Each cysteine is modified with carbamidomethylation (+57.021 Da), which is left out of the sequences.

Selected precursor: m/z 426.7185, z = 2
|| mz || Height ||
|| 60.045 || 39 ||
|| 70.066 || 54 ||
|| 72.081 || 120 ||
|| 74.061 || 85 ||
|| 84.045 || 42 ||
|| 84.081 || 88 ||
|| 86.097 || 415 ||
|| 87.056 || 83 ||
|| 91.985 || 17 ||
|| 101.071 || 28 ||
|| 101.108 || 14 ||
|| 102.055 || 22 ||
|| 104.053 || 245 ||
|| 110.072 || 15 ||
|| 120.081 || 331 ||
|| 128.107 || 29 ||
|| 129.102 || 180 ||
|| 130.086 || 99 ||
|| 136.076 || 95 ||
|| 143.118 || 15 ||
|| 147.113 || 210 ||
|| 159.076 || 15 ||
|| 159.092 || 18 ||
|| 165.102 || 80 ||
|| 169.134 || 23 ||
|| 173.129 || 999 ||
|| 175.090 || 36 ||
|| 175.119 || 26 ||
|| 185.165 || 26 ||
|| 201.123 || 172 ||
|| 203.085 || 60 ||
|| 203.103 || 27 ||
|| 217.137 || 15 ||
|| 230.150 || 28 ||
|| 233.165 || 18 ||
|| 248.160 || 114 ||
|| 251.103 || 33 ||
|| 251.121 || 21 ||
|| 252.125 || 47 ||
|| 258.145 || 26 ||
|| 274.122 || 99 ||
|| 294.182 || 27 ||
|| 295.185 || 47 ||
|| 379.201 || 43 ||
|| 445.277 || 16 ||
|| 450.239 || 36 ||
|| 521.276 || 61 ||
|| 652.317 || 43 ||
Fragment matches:
- 60.045: a1
- 74.061: imm T
- 84.081: imm K-NH3
- 86.097: imm L/I
- 101.108: imm K
- 104.053: imm M
- 129.102: y1-H2O
- 130.086: y1-NH3
- 147.113: y1
- 173.129: a2
- 175.090: internal-MA-CO
- 201.123: b2
- 203.085: internal-MA
- 230.150: y2-H2O
- 248.160: y2
- 274.122: internal-MAA
- 379.201: y3
- 450.239: y4
- 521.276: y5
- 652.317: y6
Assignment: SLMAAMTK
ID confidence: high
Mods: none
Chemical formula: C35H65N9O11S2
Monoisotopic mass: 851.4245 Da
Precursor error: -2.4 ppm
Protein: Sec translocon accessory complex subunit YajC (yajC, A0A191W203)
Residues: 50-57
Protein's organism: Vibrio anguillarum
Precursor neutral mass: 851.422 Da

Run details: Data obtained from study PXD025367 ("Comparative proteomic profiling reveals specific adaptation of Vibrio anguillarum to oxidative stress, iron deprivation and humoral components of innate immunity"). Organism(s): Vibrio anguillarum. The enzyme used for digestion was trypsin. Measured on Q Exactive (HCD).